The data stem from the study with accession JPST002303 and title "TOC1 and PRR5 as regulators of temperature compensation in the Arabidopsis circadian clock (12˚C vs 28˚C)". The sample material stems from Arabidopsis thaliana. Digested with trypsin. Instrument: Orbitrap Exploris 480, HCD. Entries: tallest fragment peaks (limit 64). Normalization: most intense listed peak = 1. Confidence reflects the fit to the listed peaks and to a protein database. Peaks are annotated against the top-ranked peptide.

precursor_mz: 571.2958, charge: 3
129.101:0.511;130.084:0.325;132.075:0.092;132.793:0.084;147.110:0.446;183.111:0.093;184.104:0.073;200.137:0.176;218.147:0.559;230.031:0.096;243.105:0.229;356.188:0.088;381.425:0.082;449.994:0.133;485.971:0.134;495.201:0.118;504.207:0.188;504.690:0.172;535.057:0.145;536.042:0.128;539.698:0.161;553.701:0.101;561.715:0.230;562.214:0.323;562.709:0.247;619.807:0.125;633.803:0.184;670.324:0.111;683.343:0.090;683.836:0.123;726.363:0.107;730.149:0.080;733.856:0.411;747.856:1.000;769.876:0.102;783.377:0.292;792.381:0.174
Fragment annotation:
| m/z | ion |
|---|---|
| 129.10 | y1-H2O |
| 130.08 | y1-NH3 |
| 147.11 | y1 |
| 200.14 | y2-H2O |
| 218.15 | y2 |
| 243.11 | b2 |
| 356.19 | b3 |
| 633.80 | b10^2 |
| 670.32 | y11-NH3^2 |
| 683.34 | b11^2 |
| 747.86 | b12^2 |
| 783.38 | b13^2 |
Proposed peptides:
1. NQLPQRRDEEVEAK: 90%
Precursor error: +0.4 ppm | Backbone bonds with an ion: 6 of 13 | Precursor neutral mass: 1710.866 Da | Order not shown by the fragments: N1-Q2, P4-E10